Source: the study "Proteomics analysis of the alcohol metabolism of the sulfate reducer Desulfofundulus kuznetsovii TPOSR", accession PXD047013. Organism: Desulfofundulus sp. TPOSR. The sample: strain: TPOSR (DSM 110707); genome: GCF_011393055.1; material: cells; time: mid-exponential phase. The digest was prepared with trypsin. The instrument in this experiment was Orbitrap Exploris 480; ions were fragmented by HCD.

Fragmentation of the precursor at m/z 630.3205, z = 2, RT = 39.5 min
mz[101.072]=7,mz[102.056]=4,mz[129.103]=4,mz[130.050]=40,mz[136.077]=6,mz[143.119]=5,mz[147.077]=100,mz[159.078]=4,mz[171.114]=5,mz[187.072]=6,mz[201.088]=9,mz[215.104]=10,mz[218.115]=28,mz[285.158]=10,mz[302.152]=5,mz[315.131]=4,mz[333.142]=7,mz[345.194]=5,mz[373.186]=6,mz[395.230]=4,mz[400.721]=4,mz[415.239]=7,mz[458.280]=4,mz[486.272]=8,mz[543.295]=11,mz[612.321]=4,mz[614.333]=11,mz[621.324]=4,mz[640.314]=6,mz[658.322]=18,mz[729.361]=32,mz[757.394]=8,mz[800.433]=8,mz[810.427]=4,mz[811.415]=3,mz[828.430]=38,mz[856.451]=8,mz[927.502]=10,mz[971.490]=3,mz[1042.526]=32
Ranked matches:
1) APGFLQDVVDAQ | 99%
PTMs: none
Monoisotopic mass: 1258.6194 Da
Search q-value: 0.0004
Measured neutral mass: 1258.626 Da
Cleavage: one end was not made by the enzyme
Residues whose order the peaks leave open: A1-F4
Assignments:
mz[101.072]=7 [Imm-Q],mz[102.056]=4 [unassigned],mz[129.103]=4 [unassigned],mz[130.050]=40 [y1-NH3],mz[136.077]=6 [unassigned],mz[143.119]=5 [unassigned],mz[147.077]=100 [y1],mz[159.078]=4 [internal DA-CO],mz[171.114]=5 [unassigned],mz[187.072]=6 [internal DA],mz[201.088]=9 [y2-NH3],mz[215.104]=10 [internal DV],mz[218.115]=28 [y2],mz[285.158]=10 [unassigned],mz[302.152]=5 [internal PGF],mz[315.131]=4 [y3-H2O],mz[333.142]=7 [y3],mz[345.194]=5 [a4],mz[373.186]=6 [b4],mz[395.230]=4 [unassigned],mz[400.721]=4 [unassigned],mz[415.239]=7 [internal PGFL],mz[458.280]=4 [a5],mz[486.272]=8 [b5],mz[543.295]=11 [internal PGFLQ],mz[612.321]=4 [unassigned],mz[614.333]=11 [b6],mz[621.324]=4 [unassigned],mz[640.314]=6 [unassigned],mz[658.322]=18 [internal PGFLQD],mz[729.361]=32 [b7],mz[757.394]=8 [unassigned],mz[800.433]=8 [a8],mz[810.427]=4 [unassigned],mz[811.415]=3 [unassigned],mz[828.430]=38 [b8],mz[856.451]=8 [unassigned],mz[927.502]=10 [b9],mz[971.490]=3 [unassigned],mz[1042.526]=32 [b10]